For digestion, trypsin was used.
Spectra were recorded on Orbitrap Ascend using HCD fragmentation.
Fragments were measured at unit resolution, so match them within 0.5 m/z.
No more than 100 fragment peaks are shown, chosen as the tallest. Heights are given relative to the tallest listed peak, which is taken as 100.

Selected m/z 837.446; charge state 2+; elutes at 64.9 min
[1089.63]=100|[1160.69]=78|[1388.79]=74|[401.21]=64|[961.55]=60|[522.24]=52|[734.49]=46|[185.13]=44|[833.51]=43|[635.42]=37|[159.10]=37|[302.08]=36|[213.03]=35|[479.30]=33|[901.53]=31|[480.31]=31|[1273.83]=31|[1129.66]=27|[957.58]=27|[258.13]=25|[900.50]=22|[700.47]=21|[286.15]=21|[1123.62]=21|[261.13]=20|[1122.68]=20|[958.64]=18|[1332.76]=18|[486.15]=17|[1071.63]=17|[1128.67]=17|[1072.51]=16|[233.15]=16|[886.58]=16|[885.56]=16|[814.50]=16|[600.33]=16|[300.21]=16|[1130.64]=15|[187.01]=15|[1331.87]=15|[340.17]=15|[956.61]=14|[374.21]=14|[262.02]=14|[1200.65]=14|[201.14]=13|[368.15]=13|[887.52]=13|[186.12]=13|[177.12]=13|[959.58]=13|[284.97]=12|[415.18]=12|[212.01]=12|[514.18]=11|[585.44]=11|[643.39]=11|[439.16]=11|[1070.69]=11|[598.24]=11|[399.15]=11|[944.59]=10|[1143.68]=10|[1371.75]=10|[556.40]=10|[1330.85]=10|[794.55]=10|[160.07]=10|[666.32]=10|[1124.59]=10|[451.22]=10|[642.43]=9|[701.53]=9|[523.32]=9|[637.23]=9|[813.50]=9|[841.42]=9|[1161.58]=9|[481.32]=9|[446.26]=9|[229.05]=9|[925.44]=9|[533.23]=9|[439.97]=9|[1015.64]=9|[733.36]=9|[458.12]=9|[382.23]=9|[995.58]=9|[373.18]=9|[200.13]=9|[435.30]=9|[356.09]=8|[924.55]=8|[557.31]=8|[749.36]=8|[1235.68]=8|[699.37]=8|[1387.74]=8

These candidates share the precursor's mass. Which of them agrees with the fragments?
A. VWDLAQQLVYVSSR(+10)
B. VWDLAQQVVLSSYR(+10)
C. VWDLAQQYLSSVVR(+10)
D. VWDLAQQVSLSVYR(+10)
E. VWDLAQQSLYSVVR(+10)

Choice B, VWDLAQQVVLSSYR(+10). Count the b and y ions that match: 15 for A, 18 for B, 15 for C, 15 for D and 14 for E.

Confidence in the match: very strong, 99%
Peak identities: 1089.63 -> y9; 1160.69 -> y10; 1388.79 -> y12; 401.21 -> b3; 961.55 -> y8; 522.24 -> y4; 734.49 -> y6; 185.13 -> y1; 833.51 -> y7; 635.42 -> y5; 159.10 -> imm. W; 1273.83 -> y11; 258.13 -> a2; 286.15 -> b2; 1071.63 -> y9-H2O; 514.18 -> b4; 585.44 -> b5; 1143.68 -> y10-NH3; 1371.75 -> y12-NH3; 523.32 -> y4 M+1; 841.42 -> b7; 1161.58 -> y10 M+1; 373.18 -> a3; 435.30 -> y3